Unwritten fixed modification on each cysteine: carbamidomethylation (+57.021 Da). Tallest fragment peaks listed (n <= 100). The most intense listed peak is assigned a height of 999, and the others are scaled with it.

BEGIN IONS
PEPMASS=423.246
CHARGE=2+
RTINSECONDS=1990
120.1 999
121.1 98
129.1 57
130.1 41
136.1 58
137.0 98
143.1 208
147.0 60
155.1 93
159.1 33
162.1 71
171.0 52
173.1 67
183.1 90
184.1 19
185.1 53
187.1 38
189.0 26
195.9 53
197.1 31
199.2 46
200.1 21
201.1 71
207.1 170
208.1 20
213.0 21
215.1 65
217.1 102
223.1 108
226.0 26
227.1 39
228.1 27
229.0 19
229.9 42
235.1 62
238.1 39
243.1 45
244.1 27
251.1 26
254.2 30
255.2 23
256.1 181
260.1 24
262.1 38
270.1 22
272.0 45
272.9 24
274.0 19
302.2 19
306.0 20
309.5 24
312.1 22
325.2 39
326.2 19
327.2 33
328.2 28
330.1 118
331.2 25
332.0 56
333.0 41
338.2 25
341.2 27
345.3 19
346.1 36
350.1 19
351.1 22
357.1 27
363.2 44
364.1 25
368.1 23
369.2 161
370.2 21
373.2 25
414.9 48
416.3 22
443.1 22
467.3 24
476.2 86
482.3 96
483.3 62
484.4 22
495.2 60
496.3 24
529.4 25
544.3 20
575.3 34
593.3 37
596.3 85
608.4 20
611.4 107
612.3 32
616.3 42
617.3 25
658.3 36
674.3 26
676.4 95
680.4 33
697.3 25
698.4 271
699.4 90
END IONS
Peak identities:
155.1 y1
256.1 y2
369.2 y3
482.3 y4
611.4 y5
698.4 y6
235.1 b2
137.0 y1-H2O
238.1 y2-H2O
593.3 y5-H2O
680.4 y6-H2O
217.1 b2-H2O
346.1 b3-H2O
207.1 a2
370.2 y3 M+1
612.3 y5 M+1
699.4 y6 M+1
Putative IDs:
- FSEILTK(+8.01)	secure, 99%
Intensity explained: 27%; Cleavages seen: 6 of 6; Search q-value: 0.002; From protein: Ribosomal RNA-processing protein 12 (RRP12, Q12754); Location: 107-113; Observed mass: 844.477 Da

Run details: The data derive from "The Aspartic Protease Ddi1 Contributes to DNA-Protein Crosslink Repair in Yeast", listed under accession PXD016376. The sample originates from Saccharomyces cerevisiae. Recorded for this sample: material: chromatin fraction. The proteins underwent trypsin digestion. Acquired on Orbitrap Fusion with HCD. Fragment masses are of low resolution, good to about 0.5 m/z.